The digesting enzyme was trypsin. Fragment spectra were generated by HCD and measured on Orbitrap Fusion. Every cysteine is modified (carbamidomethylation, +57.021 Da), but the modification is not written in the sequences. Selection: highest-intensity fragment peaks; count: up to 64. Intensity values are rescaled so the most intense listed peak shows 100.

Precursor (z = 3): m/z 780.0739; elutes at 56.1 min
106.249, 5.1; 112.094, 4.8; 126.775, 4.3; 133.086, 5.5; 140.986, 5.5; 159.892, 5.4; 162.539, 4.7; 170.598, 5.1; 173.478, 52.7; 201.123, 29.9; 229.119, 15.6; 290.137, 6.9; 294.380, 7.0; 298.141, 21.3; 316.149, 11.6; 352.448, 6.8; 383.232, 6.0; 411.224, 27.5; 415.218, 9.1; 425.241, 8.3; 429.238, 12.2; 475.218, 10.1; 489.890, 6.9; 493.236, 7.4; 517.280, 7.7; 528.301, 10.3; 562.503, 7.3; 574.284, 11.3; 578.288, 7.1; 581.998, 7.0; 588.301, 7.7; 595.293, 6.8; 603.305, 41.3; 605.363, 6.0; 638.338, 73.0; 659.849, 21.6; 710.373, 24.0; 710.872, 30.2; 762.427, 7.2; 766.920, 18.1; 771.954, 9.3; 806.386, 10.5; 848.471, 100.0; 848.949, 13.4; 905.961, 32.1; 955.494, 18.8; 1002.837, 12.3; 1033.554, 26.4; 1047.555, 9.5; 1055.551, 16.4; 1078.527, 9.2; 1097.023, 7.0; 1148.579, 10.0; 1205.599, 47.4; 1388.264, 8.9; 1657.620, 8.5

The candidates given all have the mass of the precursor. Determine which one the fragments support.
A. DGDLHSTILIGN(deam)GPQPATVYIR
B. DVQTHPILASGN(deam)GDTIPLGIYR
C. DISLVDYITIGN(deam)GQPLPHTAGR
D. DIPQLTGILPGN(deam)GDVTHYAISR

The answer is C, DISLVDYITIGN(deam)GQPLPHTAGR.

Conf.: confident
Fragment assignments: a2 201.123, b2 229.119, b3-H2O 298.141, b3 316.149, b4-H2O 411.224, SLVD internal 415.218, b4 429.238, y10²⁺ 517.280, b5 528.301, y12²⁺ 603.305, y6 638.338, y13²⁺ 659.849, y14²⁺ 710.373, y14²⁺ M+1 710.872, y15²⁺ 766.920, b7 806.386, y8 848.471, y17²⁺ 905.961, y18²⁺ 955.494, y10 1033.554, y20²⁺ 1055.551, y11 1148.579, y12 1205.599